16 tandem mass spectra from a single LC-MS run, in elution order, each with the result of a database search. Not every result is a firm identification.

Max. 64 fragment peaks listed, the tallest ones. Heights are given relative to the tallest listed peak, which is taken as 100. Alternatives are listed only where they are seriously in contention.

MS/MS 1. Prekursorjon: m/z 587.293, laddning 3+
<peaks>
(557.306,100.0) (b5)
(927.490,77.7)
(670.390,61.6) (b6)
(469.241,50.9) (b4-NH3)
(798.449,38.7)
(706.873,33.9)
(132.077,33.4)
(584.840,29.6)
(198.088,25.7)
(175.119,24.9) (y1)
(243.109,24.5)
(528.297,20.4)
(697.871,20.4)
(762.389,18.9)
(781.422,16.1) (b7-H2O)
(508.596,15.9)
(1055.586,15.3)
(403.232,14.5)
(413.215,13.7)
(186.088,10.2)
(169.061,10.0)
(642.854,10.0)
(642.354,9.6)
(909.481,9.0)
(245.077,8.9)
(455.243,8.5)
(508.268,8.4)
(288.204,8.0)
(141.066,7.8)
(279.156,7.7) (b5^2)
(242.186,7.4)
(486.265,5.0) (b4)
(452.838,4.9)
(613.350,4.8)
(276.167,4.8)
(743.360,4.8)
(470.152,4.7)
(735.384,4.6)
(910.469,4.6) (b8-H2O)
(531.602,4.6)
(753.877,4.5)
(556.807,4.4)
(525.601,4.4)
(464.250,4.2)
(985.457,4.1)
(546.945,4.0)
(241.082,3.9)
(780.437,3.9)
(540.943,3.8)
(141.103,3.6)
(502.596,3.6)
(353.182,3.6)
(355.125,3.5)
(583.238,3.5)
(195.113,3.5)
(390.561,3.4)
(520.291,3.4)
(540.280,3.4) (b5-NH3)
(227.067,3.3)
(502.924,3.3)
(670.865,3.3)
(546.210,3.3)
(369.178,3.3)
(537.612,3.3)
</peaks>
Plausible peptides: {"ERSLALEEEQRQDR with an M+1 precursor": "10%", "ERSLALEEEQ[+0.9840]RQDR": "10%", "ERSLALEEEQRQ[+0.9840]DR": "10%", "anything else": "70%"}
The extra dalton could be deamidation or an isotope peak.
Precursor neutral mass: 1758.857 Da (M+1 peak)

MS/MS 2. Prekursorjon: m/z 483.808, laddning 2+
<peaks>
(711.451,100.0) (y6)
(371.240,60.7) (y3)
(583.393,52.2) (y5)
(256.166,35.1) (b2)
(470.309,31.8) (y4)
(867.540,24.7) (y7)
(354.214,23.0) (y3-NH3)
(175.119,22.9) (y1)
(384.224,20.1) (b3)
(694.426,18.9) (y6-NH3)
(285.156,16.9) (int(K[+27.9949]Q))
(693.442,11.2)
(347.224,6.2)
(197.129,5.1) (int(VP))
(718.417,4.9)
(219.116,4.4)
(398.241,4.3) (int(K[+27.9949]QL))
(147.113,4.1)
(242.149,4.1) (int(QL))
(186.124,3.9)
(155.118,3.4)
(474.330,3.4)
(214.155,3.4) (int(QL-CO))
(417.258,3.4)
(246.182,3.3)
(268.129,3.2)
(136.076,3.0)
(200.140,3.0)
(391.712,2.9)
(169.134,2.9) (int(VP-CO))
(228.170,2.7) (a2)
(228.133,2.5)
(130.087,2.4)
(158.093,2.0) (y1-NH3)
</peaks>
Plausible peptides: {"VK[+27.9949]QLVPVR": "90%"}
Share of listed intensity explained: 87%
Source protein: Alpha-actinin-2 (Actn2, Q9JI91)
Organism: Mus musculus
Precursor neutral mass: 965.601 Da

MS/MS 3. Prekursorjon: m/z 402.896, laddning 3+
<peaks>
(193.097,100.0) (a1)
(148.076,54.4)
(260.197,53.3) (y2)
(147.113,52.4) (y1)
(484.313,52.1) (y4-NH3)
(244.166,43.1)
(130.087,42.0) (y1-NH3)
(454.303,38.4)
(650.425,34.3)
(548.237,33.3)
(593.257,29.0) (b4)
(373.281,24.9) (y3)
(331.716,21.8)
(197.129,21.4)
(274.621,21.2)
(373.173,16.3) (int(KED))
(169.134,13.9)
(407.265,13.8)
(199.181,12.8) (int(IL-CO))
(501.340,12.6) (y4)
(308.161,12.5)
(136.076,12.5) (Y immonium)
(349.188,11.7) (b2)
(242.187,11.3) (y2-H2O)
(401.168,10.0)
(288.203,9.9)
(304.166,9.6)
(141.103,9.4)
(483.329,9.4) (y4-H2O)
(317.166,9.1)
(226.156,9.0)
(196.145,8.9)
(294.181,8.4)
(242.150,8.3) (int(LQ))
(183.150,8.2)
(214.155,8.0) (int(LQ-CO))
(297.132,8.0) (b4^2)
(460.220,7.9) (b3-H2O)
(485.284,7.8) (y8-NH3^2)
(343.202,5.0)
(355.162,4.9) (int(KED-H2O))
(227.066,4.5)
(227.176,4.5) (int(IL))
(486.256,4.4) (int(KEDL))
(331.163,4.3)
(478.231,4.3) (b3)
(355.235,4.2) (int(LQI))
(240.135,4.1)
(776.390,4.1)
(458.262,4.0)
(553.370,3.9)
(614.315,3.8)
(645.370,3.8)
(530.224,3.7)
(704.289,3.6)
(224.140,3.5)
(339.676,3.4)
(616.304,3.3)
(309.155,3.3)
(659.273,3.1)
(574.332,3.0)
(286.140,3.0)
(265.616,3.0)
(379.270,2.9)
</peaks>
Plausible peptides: {"[+57.0215]-YKEDLQILK": "70%", "anything else": "30%"}
Precursor neutral mass: 1205.666 Da

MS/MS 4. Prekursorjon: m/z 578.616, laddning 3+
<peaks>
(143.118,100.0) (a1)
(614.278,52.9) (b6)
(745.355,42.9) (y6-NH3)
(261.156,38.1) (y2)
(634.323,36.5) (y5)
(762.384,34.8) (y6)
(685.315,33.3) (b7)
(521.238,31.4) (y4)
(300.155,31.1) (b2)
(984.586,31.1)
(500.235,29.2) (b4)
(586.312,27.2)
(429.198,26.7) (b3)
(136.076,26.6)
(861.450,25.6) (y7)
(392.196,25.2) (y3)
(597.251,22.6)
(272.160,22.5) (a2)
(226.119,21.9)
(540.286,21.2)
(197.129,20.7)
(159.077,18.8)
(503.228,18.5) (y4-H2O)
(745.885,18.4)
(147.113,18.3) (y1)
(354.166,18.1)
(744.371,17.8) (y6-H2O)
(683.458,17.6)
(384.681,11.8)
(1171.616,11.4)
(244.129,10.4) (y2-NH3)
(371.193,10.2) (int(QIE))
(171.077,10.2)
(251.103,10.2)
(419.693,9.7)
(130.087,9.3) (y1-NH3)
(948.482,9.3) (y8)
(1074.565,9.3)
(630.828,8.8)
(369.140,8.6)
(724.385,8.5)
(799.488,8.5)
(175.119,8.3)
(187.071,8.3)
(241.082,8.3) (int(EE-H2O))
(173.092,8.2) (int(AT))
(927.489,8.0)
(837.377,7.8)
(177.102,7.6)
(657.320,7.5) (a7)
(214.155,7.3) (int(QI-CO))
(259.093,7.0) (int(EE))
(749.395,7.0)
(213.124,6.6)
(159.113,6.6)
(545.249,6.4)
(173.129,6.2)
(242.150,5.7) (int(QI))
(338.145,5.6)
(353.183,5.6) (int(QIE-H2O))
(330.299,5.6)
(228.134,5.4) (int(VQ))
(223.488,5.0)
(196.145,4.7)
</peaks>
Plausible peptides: {"[+57.0215]-LEEAGGATSVQIEMNK": "75%", "anything else": "25%"}
Precursor neutral mass: 1732.826 Da

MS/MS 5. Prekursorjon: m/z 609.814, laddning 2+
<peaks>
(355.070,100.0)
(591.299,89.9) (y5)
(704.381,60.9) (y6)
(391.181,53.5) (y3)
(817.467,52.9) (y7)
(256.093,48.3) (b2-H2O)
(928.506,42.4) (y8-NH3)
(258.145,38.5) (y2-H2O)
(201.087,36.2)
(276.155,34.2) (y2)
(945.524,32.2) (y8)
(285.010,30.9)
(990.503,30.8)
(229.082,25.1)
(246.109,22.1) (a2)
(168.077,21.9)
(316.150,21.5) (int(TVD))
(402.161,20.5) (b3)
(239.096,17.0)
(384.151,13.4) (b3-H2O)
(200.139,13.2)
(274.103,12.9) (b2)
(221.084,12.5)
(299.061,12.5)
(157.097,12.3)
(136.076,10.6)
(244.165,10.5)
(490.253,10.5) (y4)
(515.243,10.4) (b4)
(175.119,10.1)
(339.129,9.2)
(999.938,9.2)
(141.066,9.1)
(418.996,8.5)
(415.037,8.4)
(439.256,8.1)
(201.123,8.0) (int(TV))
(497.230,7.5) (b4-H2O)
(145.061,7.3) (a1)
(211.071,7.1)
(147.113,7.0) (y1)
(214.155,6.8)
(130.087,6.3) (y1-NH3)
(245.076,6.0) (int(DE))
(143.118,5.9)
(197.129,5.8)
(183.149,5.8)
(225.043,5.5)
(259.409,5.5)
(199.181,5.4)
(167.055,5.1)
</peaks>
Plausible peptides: {"[+57.0215]-DTQLITVDEK": "65%", "D[+57.0215]TQLITVDEK": "5%", "anything else": "30%"}
These differ only in where the modification sits.
Precursor neutral mass: 1217.613 Da

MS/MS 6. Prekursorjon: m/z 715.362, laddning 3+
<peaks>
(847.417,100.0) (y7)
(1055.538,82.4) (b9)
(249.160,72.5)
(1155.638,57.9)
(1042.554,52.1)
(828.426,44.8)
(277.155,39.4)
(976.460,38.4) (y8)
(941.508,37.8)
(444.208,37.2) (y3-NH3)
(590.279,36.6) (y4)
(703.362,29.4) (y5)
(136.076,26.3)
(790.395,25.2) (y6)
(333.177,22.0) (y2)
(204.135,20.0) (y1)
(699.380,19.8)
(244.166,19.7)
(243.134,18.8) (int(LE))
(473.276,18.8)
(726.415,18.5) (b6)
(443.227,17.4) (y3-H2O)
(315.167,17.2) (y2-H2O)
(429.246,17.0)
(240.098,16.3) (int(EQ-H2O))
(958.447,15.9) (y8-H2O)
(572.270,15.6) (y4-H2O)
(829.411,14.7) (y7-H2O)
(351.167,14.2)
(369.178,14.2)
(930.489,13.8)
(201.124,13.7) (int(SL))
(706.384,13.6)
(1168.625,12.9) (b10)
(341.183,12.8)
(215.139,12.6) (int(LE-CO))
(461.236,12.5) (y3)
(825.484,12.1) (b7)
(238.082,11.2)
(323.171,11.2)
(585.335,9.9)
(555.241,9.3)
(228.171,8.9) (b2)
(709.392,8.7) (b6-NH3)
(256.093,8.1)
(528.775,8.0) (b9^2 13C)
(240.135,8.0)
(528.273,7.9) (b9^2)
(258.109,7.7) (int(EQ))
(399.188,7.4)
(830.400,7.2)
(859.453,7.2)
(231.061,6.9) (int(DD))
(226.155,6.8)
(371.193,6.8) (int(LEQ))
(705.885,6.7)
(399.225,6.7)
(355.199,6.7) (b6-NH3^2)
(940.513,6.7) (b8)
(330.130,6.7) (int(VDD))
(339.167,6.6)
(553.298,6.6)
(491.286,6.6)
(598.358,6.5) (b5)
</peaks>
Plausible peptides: {"VKLEQQVDDLEGSLEQEK[+57.0215]": "65%", "VKLEQQVDDLEGSLEQE[+57.0215]K": "10%", "anything else": "25%"}
These differ only in where the modification sits.
Precursor neutral mass: 2143.064 Da

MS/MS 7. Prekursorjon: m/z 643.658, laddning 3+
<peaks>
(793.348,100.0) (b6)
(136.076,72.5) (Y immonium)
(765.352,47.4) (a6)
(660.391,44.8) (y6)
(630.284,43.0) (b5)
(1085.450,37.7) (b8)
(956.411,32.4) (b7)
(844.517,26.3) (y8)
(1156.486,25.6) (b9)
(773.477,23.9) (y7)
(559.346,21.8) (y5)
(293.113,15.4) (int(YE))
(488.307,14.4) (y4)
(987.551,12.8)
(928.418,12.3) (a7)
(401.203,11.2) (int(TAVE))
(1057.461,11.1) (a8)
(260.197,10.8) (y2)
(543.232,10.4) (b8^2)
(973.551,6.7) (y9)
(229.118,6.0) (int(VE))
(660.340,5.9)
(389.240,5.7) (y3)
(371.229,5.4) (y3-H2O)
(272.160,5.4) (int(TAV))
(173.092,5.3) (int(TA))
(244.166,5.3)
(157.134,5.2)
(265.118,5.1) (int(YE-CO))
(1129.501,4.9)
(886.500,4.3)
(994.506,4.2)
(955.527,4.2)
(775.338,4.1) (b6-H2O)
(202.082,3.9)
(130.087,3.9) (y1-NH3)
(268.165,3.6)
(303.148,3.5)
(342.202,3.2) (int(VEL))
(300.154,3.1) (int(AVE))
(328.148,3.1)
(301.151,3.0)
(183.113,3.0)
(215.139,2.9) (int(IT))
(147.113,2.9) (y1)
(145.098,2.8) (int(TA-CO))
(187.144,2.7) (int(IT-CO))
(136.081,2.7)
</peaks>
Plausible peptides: {"[+57.0215]-RTEEGYYEAITAVELK": "50%", "RTEE[+57.0215]GYYEAITAVELK": "10%", "RTE[+57.0215]EGYYEAITAVELK": "10%", "anything else": "30%"}
These differ only in where the modification sits.
Precursor neutral mass: 1927.952 Da

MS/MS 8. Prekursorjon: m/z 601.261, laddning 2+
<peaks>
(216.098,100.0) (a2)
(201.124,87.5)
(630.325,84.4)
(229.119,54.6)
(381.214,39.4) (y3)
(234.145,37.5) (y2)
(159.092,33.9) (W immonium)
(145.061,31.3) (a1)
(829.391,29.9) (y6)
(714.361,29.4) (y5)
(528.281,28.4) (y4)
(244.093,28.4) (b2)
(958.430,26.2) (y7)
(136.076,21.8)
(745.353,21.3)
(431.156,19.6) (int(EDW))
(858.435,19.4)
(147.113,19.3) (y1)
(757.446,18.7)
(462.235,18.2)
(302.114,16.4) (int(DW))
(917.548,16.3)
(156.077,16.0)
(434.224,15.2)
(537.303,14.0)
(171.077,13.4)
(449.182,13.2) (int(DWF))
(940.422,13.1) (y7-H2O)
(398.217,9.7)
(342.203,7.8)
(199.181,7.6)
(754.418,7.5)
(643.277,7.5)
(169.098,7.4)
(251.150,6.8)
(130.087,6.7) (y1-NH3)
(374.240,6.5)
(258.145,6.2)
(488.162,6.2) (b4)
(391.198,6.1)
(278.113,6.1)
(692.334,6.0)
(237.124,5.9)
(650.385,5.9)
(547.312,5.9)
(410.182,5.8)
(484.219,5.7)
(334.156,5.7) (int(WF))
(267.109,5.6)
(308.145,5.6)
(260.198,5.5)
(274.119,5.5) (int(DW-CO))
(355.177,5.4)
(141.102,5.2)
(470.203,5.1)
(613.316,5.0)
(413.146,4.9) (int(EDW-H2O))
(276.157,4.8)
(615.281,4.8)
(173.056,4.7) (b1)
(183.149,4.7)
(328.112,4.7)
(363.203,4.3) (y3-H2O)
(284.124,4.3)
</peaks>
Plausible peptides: {"[+57.0215]-DAEDWFFSK": "85%", "anything else": "15%"}
Share of listed intensity explained: 47%
Precursor neutral mass: 1200.507 Da

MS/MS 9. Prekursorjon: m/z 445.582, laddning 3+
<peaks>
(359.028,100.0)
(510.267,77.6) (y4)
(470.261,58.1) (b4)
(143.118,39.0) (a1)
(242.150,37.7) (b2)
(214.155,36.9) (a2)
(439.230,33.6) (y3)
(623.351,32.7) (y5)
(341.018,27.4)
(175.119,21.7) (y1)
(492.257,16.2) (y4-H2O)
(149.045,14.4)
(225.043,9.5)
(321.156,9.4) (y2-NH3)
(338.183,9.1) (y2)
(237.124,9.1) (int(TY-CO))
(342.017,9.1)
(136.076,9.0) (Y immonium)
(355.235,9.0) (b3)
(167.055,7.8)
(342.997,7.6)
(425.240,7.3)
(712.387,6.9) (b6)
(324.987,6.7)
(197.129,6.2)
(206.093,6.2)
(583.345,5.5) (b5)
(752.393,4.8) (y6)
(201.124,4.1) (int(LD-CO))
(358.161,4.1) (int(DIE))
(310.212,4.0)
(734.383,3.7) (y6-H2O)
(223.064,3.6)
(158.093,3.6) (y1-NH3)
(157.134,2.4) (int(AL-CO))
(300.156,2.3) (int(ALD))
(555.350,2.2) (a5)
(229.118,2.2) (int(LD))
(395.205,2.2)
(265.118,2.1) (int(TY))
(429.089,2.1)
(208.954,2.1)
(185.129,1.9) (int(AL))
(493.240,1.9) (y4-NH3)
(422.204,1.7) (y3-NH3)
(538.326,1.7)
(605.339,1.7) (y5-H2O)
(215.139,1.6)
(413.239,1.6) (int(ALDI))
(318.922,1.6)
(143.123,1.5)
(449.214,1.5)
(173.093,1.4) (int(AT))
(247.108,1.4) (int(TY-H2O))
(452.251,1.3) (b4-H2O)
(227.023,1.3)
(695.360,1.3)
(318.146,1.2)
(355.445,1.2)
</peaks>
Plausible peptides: {"[+57.0215]-LALDIEIATYR": "35%", "[+57.0215]-LALDLEIATYR": "35%", "anything else": "30%"}
These differ only by I and L, which have the same mass.
Precursor neutral mass: 1333.724 Da

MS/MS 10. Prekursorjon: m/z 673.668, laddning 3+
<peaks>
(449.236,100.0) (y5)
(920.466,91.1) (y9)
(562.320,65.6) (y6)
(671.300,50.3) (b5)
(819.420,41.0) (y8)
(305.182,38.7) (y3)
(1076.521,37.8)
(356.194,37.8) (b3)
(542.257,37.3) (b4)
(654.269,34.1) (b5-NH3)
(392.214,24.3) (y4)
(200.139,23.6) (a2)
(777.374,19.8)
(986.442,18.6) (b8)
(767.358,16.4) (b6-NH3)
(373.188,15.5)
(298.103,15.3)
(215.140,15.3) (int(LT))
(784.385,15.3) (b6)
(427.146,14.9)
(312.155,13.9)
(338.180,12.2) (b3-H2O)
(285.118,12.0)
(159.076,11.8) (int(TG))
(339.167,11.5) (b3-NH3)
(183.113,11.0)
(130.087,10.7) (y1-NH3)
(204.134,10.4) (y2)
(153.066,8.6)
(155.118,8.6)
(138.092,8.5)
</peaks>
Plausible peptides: {"NLQE[+57.0215]EISDLTEQLGSTGK": "60%", "[+57.0215]-NLQEEISDLTEQLGSTGK": "10%", "NLQEE[+57.0215]ISDLTEQLGSTGK": "5%", "anything else": "25%"}
These differ only in where the modification sits.
Precursor neutral mass: 2017.982 Da

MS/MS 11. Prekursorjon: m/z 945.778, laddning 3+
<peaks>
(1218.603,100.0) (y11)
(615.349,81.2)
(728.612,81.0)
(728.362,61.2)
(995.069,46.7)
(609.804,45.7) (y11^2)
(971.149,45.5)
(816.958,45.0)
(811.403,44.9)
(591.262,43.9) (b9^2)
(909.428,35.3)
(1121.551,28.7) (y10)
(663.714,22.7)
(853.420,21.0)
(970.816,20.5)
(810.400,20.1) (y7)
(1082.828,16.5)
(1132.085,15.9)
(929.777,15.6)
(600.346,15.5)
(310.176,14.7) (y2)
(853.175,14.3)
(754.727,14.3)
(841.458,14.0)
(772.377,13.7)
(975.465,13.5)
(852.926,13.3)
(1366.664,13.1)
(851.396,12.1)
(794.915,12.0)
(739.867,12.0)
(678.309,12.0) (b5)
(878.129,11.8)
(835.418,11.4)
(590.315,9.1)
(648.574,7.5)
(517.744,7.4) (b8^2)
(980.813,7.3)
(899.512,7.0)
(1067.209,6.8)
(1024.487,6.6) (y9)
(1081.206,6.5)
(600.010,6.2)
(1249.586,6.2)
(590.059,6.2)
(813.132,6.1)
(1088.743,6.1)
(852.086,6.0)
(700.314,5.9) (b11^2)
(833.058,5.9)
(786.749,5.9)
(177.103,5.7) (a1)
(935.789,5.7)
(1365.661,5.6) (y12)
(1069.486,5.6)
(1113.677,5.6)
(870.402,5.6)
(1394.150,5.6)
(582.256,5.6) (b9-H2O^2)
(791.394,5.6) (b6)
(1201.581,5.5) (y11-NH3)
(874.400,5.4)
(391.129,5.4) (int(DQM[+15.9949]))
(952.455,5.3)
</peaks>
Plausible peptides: {"[+57.0215]-FSKEEIDQM[+15.9949]FAAFPPDVTGNLDYK": "20%", "FSK[+57.0215]EEIDQM[+15.9949]FAAFPPDVTGNLDYK": "5%", "FSKE[+57.0215]EIDQM[+15.9949]FAAFPPDVTGNLDYK": "5%", "FSKEE[+57.0215]IDQM[+15.9949]FAAFPPDVTGNLDYK": "5%", "anything else": "65%"}
These differ only in where the modification sits.
Precursor neutral mass: 2834.312 Da

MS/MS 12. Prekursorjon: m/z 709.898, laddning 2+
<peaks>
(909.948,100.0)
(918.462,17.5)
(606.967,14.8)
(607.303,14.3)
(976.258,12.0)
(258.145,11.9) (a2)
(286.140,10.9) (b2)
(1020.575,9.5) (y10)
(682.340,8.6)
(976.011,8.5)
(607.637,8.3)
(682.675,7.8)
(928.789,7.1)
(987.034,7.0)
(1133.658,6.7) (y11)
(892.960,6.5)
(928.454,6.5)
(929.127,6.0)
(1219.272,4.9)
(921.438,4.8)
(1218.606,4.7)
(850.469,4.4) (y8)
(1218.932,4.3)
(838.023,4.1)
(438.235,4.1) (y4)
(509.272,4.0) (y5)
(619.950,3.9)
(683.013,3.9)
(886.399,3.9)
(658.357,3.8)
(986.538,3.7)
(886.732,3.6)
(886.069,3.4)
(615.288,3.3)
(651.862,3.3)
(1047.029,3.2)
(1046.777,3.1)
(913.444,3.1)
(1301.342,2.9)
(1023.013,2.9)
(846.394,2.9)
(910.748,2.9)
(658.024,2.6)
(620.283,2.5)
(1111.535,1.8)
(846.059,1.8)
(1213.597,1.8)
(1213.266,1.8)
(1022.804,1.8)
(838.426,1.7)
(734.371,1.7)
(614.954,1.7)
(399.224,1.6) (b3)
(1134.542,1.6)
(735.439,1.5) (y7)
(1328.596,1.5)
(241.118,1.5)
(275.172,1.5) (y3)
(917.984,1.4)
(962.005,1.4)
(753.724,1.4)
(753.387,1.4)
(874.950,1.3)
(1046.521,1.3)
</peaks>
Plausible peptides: {"[+57.0215]-VELGIDLLAYGAK": "35%", "anything else": "65%"}
Precursor neutral mass: 1417.781 Da

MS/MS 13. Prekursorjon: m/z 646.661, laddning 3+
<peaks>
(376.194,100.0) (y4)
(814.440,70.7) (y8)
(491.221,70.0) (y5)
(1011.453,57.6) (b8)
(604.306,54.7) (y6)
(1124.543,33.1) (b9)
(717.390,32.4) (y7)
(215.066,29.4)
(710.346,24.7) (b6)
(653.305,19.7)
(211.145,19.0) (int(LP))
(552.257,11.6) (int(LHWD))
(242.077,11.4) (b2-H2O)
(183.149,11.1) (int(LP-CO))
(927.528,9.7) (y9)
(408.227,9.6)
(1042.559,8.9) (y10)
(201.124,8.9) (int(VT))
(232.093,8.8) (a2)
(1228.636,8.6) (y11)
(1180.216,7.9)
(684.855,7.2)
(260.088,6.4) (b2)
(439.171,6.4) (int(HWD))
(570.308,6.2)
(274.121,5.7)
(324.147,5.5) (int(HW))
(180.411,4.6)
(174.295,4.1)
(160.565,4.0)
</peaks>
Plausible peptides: {"[+57.0215]-DSVTLHWDLPLIDGGSR": "65%", "D[+57.0215]SVTLHWDLPLIDGGSR": "5%", "anything else": "30%"}
These differ only in where the modification sits.
Precursor neutral mass: 1936.961 Da

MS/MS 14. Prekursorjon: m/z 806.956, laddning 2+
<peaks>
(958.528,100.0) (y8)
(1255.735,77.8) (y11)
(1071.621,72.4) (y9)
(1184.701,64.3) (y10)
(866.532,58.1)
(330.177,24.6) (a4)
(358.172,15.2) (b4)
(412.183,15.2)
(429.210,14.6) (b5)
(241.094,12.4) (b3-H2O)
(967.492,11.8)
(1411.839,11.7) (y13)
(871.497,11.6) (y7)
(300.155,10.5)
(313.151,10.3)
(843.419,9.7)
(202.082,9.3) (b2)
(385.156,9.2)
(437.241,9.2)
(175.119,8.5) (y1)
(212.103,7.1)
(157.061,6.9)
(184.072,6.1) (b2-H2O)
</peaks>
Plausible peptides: {"[+57.0215]-GSGVALLSNVEQLLR": "50%", "anything else": "50%"}
Precursor neutral mass: 1611.897 Da

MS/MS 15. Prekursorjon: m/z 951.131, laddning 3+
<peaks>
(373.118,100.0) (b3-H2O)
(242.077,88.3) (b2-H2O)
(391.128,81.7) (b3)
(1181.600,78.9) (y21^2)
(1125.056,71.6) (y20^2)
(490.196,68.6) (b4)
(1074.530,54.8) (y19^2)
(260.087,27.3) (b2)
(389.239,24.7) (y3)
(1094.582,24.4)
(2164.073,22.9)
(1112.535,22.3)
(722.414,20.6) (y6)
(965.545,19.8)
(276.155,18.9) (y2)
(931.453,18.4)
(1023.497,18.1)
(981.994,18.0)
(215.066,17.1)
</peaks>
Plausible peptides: {"[+57.0215]-DSMVLTWTRPVDDGGAEIEGYILEK": "40%", "anything else": "60%"}
Precursor neutral mass: 2850.371 Da

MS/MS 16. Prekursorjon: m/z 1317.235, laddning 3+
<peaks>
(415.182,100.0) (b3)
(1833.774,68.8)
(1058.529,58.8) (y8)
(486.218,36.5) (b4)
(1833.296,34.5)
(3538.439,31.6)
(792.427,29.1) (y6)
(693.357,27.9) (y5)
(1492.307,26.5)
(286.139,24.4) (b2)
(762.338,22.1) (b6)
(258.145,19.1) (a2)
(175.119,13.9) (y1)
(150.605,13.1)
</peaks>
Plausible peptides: {"[+57.0215]-VEEAFEEEEFHEVQEYFEEEEFHEVEEFIR": "40%", "anything else": "60%"}
Precursor neutral mass: 3948.683 Da

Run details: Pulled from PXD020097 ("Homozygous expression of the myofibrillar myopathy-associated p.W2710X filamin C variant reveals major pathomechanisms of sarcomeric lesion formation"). Species sampled: Mus musculus. Sample details: material: soleus muscle fiber sarcoplasm, laser-microdissected; extract: tryptic digest. Protease for the digest: trypsin. Spectra from Q Exactive.